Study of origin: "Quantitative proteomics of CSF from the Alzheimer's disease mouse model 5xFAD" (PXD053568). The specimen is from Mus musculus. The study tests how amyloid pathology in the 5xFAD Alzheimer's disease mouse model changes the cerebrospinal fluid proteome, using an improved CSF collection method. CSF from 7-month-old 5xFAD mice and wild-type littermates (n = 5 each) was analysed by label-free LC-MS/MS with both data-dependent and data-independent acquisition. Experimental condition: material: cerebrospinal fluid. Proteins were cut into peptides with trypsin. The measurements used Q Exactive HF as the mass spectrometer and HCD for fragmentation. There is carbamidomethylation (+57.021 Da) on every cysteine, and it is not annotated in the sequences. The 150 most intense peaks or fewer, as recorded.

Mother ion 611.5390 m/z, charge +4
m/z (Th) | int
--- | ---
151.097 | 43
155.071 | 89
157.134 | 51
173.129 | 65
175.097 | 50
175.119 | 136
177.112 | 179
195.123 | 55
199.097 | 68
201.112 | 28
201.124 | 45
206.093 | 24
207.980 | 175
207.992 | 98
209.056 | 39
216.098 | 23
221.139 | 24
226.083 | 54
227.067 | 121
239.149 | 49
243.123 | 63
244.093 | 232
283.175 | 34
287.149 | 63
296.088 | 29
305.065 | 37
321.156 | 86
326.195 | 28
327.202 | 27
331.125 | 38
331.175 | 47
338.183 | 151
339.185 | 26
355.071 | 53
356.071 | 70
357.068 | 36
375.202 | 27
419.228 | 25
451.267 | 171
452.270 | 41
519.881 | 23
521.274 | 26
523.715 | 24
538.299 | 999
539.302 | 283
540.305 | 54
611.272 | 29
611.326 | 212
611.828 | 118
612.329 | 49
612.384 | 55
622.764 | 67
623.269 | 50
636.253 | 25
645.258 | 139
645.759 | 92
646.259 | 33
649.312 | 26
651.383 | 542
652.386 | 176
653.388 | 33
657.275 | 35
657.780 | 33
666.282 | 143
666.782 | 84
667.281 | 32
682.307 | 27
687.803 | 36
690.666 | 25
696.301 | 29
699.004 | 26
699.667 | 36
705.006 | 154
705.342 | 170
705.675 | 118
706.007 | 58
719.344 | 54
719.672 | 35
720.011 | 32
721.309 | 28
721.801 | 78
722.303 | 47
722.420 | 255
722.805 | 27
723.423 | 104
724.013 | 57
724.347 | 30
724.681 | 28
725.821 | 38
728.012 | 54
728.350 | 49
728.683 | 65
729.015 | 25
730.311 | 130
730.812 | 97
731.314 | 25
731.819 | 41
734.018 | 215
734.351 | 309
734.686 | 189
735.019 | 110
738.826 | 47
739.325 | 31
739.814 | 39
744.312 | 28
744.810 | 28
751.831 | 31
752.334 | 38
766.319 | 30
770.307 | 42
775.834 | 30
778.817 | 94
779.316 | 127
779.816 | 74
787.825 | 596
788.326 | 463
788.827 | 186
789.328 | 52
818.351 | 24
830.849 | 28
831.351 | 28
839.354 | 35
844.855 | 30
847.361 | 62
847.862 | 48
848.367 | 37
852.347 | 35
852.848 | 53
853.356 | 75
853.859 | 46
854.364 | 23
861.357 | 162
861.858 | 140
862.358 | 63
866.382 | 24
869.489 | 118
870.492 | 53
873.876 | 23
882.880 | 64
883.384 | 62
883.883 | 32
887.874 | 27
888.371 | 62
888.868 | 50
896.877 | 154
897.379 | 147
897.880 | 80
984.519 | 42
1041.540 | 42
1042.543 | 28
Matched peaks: 175.119 y1, 338.183 y2, 451.267 y3, 538.299 y4, 651.383 y5, 326.195 y5 2+, 722.420 y6, 869.489 y7, 984.519 y8, 1041.540 y9, 521.274 y9 2+, 705.006 y19 3+, 734.018 y20 3+, 244.093 b2, 331.125 b3, 645.258 b12 2+, 730.311 b14 2+, 787.825 b15 2+, 861.357 b16 2+, 896.877 b17 2+, 321.156 y2-NH3, 226.083 b2-H2O, 227.067 b2-NH3, 636.253 b12-H2O 2+, 721.309 b14-H2O 2+, 721.801 b14-NH3 2+, 778.817 b15-H2O 2+, 779.316 b15-NH3 2+, 852.848 b16-NH3 2+, 887.874 b17-H2O 2+, 888.371 b17-NH3 2+, 216.098 a2, 173.129 internal IS-CO, 201.124 internal IS, 305.065 internal HE[Cation:K], 419.228 internal FAIS, 339.185 y2 iso1, 452.270 y3 iso1, 539.302 y4 iso1, 540.305 y4 iso2, 645.759 b12 2+ iso1, 646.259 b12 2+ iso2, 652.386 y5 iso1, 653.388 y5 iso2, 705.342 y19 3+ iso1, 705.675 y19 3+ iso2, 706.007 y19 3+ iso3, 722.303 b14-NH3 2+ iso1, 722.805 b14-NH3 2+ iso2, 723.423 y6 iso1, 730.812 b14 2+ iso1, 731.314 b14 2+ iso2, 731.819 b14 2+ iso3, 734.351 y20 3+ iso1, 734.686 y20 3+ iso2, 735.019 y20 3+ iso3, 779.816 b15-NH3 2+ iso1, 788.326 b15 2+ iso1, 788.827 b15 2+ iso2, 789.328 b15 2+ iso3, 853.356 b16-NH3 2+ iso1, 853.859 b16-NH3 2+ iso2, 854.364 b16-NH3 2+ iso3, 861.858 b16 2+ iso1, 862.358 b16 2+ iso2, 870.492 y7 iso1, 888.868 b17-NH3 2+ iso1, 897.379 b17 2+ iso1, 897.880 b17 2+ iso2, 1042.543 y9 iso1
Candidate peptides:
1. DQSPASHEIATNLGDFAISLYR and a potassium ion in place of a proton (+37.956 Da), position not fixed by the fragments, fairly high
Measured neutral mass: 2442.127 Da